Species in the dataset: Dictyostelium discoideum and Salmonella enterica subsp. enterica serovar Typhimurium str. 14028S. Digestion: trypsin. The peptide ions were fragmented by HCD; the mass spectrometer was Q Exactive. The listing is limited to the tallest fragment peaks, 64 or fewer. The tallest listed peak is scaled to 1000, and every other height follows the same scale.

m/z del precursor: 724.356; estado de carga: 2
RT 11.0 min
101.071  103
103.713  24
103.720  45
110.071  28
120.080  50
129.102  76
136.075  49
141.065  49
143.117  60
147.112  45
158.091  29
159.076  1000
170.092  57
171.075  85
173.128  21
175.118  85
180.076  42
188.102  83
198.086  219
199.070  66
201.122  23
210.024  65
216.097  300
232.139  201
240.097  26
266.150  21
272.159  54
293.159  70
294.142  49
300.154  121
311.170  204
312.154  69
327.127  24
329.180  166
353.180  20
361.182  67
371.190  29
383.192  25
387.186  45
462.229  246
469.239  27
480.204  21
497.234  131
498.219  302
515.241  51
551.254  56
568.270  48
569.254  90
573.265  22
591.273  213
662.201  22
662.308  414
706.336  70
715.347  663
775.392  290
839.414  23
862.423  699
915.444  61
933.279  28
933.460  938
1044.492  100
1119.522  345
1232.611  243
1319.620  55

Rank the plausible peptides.
1. QSLE[Carbamidomethyl]ASLAETEGR, probability 90%

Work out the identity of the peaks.
101.071  a1
141.065  internal-AS-18
158.091  y1-17
159.076  internal-AS
173.128  internal-SL-28
175.118  y1
188.102  a2
198.086  b2-18
199.070  b2-17
201.122  internal-SL
216.097  b2
232.139  y2
272.159  internal-ASL
300.154  internal-LE[Carbamidomethyl]
311.170  b3-18
312.154  b3-17
329.180  b3
353.180  internal-LE[Carbamidomethyl]A-18
361.182  y3
371.190  internal-LE[Carbamidomethyl]A
387.186  internal-SLE[Carbamidomethyl]
462.229  y4
497.234  b4-18
498.219  b4-17
515.241  b4
551.254  y10-18(2+)
568.270  b5-18
569.254  b5-17
573.265  y5-18
591.273  y5
662.308  y6
715.347  p-18(2+)
775.392  y7
862.423  y8
915.444  y9-18
933.460  y9
1119.522  y10
1232.611  y11

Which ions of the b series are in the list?
b2, b3 and b4.